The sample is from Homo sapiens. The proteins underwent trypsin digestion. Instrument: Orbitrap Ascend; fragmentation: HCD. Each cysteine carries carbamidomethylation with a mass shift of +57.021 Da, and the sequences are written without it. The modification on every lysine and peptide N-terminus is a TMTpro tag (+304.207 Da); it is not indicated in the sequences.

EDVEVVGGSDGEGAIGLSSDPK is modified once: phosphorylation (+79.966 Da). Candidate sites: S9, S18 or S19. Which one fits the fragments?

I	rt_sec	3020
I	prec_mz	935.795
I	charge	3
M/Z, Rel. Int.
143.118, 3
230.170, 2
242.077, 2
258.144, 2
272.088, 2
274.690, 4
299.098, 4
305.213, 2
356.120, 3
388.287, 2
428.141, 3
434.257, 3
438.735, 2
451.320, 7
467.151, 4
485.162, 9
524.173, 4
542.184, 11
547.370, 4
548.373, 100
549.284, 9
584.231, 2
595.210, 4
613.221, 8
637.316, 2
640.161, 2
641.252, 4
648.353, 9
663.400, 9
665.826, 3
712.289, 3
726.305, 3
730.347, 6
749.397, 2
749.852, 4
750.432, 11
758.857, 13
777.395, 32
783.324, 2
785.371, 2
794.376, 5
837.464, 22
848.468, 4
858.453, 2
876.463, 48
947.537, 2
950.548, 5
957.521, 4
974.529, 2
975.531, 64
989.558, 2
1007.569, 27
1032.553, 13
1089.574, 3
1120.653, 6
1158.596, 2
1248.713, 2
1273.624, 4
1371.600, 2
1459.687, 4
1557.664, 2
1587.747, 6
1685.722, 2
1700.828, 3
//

Localization to S9 is in line with y5 at 837.464, y7 at 1007.569 and y8 at 1120.653; localization to S18 is not. The evidence from y4 at 750.432, y5 at 837.464 and y7 at 1007.569 fits S9 and not S19. Site: S9. Peptide: EDVEVVGGS[+79.9663]DGEGAIGLSSDPK.

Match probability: 99%
What each peak is: internal GLS = 258.144; y2++ = 274.690; whole tag = 305.213; b1 = 434.257; y1 = 451.320; y2 = 548.373; b2 = 549.284; b3 = 648.353; y3 = 663.400; a4 = 749.397; y4 = 750.432; b4 = 777.395; y5 = 837.464; a5 = 848.468; b5-H2O = 858.453; b5 = 876.463; a6 = 947.537; y6 = 950.548; b6-H2O = 957.521; b6 = 975.531; y7-H2O = 989.558; y7 = 1007.569; b7 = 1032.553; b8 = 1089.574; y8 = 1120.653; b9-H3PO4 = 1158.596; y10 = 1248.713; b10-H3PO4 = 1273.624; b10 = 1371.600; b12-H3PO4 = 1459.687; b12 = 1557.664; b14-H3PO4 = 1587.747; b14 = 1685.722; b15-H3PO4 = 1700.828